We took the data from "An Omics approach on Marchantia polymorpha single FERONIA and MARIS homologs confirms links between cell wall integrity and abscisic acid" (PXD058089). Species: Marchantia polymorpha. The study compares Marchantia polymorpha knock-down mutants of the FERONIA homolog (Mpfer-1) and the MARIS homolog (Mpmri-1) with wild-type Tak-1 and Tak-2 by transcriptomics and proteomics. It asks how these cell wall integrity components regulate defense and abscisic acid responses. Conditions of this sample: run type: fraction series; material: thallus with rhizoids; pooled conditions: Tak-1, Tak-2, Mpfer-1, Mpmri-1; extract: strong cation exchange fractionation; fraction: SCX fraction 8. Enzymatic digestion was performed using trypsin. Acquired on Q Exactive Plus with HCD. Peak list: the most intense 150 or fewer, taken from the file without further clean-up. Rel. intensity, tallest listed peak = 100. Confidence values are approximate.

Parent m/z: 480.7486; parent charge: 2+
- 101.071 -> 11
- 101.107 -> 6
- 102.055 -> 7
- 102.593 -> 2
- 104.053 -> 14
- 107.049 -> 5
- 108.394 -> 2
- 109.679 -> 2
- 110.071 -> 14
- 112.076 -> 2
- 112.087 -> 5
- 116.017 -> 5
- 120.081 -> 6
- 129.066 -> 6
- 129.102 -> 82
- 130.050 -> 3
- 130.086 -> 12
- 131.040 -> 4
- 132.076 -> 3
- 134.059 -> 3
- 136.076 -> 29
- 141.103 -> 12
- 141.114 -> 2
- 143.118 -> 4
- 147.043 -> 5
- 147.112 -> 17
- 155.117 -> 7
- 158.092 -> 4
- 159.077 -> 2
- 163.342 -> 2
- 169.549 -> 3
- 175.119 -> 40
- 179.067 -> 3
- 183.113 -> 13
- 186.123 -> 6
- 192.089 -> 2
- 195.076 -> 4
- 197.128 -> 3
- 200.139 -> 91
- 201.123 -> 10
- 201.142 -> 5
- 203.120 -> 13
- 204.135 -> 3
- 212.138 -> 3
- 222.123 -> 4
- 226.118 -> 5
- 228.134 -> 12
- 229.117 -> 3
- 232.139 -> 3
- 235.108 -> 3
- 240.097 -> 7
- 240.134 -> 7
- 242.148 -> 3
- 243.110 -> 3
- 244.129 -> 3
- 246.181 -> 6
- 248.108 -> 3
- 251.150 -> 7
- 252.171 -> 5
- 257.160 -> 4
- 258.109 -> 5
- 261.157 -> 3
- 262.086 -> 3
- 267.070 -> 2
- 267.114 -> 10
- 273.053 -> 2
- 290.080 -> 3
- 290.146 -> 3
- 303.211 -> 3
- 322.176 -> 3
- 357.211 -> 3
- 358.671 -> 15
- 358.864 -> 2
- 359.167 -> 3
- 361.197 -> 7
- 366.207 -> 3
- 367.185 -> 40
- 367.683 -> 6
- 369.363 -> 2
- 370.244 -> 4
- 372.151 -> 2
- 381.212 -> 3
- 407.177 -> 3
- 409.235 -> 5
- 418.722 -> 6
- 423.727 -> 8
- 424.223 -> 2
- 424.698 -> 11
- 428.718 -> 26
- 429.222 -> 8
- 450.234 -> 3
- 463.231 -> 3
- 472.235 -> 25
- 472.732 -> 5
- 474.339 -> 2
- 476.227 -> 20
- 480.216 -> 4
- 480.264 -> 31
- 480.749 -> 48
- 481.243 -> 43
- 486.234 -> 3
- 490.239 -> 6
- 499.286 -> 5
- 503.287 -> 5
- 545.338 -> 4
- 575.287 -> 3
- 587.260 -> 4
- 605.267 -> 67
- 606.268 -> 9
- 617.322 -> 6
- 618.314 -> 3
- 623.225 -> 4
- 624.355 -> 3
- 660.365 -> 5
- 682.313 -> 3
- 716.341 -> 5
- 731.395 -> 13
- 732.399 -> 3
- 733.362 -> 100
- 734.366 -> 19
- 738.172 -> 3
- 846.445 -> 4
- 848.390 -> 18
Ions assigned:
- 101.107: K immonium
- 102.055: E immonium
- 112.087: R-NH3 immonium
- 158.092: y1-NH3
- 175.119: y1
- 200.139: a2
- 201.142: a2 isotope
- 228.134: b2
- 290.146: y2
- 358.671: y5-NH3++
- 367.185: y5++
- 367.683: y5++ isotope
- 423.727: y6++
- 472.235: parent-NH3++
- 472.732: parent-NH3++ isotope
- 476.227: y3
- 480.749: parent++
- 587.260: y4-H2O
- 605.267: y4
- 606.268: y4 isotope
- 716.341: y5-NH3
- 733.362: y5
- 734.366: y5 isotope
- 846.445: y6
Putative peptide: NIKEWDR
Chance of being right: 0.99
PTMs: none
Chemical formula: C42H65N13O13
Precursor error: +0.2 ppm
Bond coverage: 6 of 6
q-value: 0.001
Precursor neutral mass: 959.483 Da